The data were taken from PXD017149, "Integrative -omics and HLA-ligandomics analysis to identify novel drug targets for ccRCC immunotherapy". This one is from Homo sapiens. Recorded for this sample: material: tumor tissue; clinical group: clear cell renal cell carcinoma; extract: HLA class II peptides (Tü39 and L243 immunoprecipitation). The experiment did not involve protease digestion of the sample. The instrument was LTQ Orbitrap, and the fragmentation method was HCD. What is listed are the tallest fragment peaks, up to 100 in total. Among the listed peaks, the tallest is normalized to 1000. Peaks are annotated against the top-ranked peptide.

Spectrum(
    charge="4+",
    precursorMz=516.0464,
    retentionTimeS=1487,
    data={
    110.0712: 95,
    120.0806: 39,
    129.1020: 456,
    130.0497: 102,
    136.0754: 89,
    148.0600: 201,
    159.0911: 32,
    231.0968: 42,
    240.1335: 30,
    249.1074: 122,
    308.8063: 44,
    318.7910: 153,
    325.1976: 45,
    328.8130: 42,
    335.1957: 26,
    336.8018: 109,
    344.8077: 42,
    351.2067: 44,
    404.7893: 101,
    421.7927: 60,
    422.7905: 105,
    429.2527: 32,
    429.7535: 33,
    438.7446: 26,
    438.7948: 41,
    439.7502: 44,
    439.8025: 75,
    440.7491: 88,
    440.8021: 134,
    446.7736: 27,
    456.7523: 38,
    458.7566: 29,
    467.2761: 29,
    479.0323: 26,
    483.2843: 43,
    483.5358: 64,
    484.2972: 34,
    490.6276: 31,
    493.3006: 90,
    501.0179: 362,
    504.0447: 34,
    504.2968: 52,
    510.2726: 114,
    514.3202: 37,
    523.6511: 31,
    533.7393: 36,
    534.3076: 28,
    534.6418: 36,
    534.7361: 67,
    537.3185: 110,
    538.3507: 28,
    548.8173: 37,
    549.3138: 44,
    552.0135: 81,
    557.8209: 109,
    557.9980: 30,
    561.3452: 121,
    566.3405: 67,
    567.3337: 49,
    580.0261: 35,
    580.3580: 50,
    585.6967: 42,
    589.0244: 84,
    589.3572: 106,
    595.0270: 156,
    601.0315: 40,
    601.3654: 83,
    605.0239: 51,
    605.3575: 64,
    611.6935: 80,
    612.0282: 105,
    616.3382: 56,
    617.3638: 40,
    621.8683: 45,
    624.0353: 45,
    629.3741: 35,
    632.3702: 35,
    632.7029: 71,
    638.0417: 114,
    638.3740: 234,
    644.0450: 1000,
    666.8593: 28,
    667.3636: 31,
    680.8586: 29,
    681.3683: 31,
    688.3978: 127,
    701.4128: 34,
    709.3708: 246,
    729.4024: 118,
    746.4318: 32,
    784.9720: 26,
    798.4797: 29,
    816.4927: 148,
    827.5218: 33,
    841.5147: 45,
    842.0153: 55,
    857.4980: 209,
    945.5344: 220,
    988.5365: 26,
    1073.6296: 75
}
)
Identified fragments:
y1 +E	148.0600
y2 +T	249.1074
y5 +RVI	617.3638
y6 +A	688.3978
y7 +K	816.4927
y8 +E	945.5344
y9 +K	1073.6296
y9^2	537.3185
y10^2 +K	601.3654
y15^3	611.6935
y16^3 +P	644.0450
y16^4	483.2843
b8	988.5365
b13^3	534.3076
b14^3 +V	567.3337
b15^3 +I	605.0239
y1-H2O	130.0497
y2-H2O	231.0968
y7-H2O	798.4797
int PVRNV	566.3405
int PVRNVY	729.4024
imm(Y)	136.0754
y16^4 iso1	483.5358
b13^3 iso1	534.6418
b15^3 iso1	605.3575
y15^3 iso1	612.0282
Peptide matches:
1) MPVRNVYKKEKARVITE	high, 99%
Modifications: none | Elemental formula: C91H157N27O25S | Monoisotopic mass: 2060.1565 Da | Cleavages seen: 12 of 16 | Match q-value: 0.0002 | Order taken from the database: V3-Y7